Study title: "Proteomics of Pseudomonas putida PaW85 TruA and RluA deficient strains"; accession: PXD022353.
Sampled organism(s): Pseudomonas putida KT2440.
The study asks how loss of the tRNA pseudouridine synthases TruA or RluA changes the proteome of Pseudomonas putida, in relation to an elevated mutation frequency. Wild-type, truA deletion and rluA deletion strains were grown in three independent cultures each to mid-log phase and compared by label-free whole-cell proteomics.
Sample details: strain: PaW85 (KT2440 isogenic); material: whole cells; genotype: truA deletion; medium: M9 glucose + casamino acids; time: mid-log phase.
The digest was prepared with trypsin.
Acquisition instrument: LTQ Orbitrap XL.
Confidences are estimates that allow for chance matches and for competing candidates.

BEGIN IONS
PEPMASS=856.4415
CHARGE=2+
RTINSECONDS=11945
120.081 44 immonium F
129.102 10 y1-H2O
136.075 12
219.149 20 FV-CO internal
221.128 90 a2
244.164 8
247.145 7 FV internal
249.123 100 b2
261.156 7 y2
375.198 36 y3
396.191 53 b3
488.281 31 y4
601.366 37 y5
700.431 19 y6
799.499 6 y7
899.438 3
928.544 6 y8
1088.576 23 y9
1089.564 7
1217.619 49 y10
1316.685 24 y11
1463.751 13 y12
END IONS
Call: TFFVEC[+57.0215]EVVLLNNK (prob. 99%)
Calculated mass: 1710.8651 Da | Error: +2.0 ppm | Share of listed intensity explained: 95% | Bond coverage: 11 of 13 | Protein match: Ribonuclease 3 (rnc, Q88MY5) | Location: 186-199 | Measured neutral mass: 1710.868 Da